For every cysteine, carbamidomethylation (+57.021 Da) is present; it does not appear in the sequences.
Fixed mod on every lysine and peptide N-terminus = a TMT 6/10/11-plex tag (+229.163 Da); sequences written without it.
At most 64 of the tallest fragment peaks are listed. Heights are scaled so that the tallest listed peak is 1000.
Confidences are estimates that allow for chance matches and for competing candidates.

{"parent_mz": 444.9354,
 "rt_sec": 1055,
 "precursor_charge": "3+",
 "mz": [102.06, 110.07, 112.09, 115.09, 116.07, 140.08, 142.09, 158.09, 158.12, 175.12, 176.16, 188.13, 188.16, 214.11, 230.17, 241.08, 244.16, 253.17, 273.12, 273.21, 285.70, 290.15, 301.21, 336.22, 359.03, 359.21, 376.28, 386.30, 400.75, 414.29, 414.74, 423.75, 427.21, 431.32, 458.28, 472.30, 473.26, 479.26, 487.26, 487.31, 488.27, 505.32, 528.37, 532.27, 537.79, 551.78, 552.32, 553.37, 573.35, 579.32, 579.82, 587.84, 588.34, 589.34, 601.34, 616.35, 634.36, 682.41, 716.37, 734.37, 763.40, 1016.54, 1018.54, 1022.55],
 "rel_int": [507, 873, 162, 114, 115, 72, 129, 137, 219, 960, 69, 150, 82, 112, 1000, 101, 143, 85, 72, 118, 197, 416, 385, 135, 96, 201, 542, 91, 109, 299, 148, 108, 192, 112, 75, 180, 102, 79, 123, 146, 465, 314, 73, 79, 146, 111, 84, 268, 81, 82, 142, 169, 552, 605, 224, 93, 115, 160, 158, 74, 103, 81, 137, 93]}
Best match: ALREEEK 99%
Formula: C52[13C]8H103N13[15N]2O18; Intensity explained: 37%; Cleavages seen: 6 of 6; Species: Mus musculus; Residues whose order the peaks leave open: none
Fragment annotation: 376.28 = y1, 505.32 = y2, 253.17 = y2^2, 634.36 = y3, 763.40 = y4, 301.21 = b1, 414.29 = b2, 285.70 = b3^2, 414.74 = b5^2, 479.26 = b6^2, 487.31 = y2-H2O, 244.16 = y2-H2O^2, 616.35 = y3-H2O, 553.37 = b3-NH3, 682.41 = b4-NH3, 273.21 = a1, 386.30 = a2, 102.06 = imm. E, 112.09 = imm. R-NH3, 230.17 = whole tag

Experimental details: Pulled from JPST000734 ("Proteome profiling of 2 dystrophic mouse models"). The sample analysed here came from Mus musculus. Conditions of this sample: strain: C57BL/6 background; material: tibialis anterior muscle; health: mixed: healthy and Duchenne muscular dystrophy models; time: 16 weeks of age; multiplexed genotypes: wild type, mdx, mdx52 (3 mice each); fraction: IEF fraction 72. Protein digestion was performed with trypsin. MS/MS on Q Exactive, fragmentation by HCD.